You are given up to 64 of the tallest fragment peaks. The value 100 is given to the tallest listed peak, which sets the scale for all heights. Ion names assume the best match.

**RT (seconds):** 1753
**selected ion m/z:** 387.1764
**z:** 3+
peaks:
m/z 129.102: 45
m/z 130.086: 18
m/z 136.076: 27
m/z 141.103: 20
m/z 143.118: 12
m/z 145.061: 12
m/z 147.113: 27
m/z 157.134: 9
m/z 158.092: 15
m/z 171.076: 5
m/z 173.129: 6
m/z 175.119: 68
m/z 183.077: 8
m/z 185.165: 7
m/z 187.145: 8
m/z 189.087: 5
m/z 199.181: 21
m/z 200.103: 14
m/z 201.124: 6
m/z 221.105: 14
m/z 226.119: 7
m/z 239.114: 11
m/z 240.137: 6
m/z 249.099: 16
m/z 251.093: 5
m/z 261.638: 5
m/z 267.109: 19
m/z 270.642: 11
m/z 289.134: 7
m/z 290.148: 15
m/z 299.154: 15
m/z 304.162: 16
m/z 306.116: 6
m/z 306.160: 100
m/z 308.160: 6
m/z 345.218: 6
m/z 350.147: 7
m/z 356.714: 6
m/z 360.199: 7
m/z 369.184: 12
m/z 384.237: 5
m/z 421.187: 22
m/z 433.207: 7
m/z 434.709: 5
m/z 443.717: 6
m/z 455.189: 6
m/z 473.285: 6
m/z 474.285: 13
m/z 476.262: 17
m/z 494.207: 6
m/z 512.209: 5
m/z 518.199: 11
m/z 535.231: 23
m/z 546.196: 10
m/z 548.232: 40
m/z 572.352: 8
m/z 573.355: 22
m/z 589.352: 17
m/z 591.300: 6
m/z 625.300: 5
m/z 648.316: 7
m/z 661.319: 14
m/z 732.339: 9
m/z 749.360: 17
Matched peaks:
145.061,b2
158.092,y1-17
175.119,y1
289.134,y2-17
306.160,y2
421.187,y3
434.709,y7-18^2
443.717,y7^2
455.189,internal SEHT
494.207,b5-18
512.209,b5
518.199,y4-17
535.231,y4
625.300,b6
648.316,y5
732.339,y6-17
749.360,y6
Proposed sequence: GSEHTLNDMR
Certainty: very high, 99%
Lower-ranked matches: none in contention
Chemical formula: C45H74N16O18S
Matched intensity: 35%
Bond coverage: 8 of 9
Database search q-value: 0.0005
From protein: Alpha-carbonic anhydrase domain-containing protein (101738069, A0A8R2AKQ6)
Precursor neutral mass: 1158.507 Da
Order not fixed by the main ion series: G1-S2

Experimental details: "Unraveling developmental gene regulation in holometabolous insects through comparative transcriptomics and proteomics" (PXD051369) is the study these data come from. This sample is of Bombyx mori origin. Conditions of this sample: material: whole animal; time: egg, freshly laid (white); stage: egg. Proteolysis: trypsin. Fragmentation was carried out by HCD, with Orbitrap Exploris 480 as the instrument.